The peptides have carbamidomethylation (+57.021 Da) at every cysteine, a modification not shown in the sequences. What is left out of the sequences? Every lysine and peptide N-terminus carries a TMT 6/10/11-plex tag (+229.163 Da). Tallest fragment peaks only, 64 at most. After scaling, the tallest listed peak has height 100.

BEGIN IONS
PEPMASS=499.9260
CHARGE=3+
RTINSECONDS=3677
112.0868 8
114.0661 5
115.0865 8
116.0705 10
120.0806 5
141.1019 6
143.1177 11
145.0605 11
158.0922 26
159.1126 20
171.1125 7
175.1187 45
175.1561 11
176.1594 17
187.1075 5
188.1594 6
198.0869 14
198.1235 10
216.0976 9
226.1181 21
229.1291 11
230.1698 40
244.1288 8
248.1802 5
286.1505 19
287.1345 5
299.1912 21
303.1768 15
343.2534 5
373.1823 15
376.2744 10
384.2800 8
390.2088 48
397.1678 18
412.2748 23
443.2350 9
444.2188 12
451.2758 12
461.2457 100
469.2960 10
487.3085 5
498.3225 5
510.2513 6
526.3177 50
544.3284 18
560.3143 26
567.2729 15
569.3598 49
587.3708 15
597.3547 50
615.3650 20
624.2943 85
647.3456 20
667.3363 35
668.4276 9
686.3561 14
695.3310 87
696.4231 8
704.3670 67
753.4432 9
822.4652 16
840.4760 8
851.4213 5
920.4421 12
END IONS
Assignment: S[Phospho]LGGAVGSVASGAR - confident, 99%
Precursor mass error: +0.7 ppm
Backbone bonds with an ion: 12 of 13
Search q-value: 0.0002
Protein: E3 ubiquitin-protein ligase ZNRF2 (ZNRF2, Q8NHG8)
Neutral mass: 1496.756 Da
Marked peaks:
112.0868  imm. R-NH3
143.1177  internal LG-CO
145.0605  internal GS
158.0922  y1-NH3
159.1126  internal SV-CO
171.1125  internal LG
175.1187  y1
187.1075  internal SV
198.0869  internal ASG-H2O
216.0976  internal ASG
226.1181  internal VGS-H2O
229.1291  y2-NH3
230.1698  tag ion
244.1288  internal VGS
286.1505  y3-NH3
287.1345  internal ASGA
303.1768  y3
373.1823  y4-NH3
390.2088  y4
397.1678  b1
412.2748  b2-H3PO4
443.2350  y5-H2O
444.2188  y5-NH3
461.2457  y5
469.2960  b3-H3PO4
510.2513  b2
526.3177  b4-H3PO4
560.3143  y6
567.2729  b3
597.3547  b5-H3PO4
624.2943  b4
647.3456  y7
667.3363  a5
686.3561  y8-H2O
695.3310  b5
696.4231  b6-H3PO4
704.3670  y8
753.4432  b7-H3PO4
840.4760  b8-H3PO4
851.4213  b7
920.4421  b8-H2O

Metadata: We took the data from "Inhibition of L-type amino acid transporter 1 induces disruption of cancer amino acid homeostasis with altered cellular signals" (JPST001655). The sample material stems from Homo sapiens. Recorded for this sample: material: biliary tract cancer cells; strain: KKU-213; time: 30 min; extract: Fe(III)-IMAC phosphopeptide enrichment. Proteins were proteolysed with trypsin. Instrument for these spectra: Q Exactive.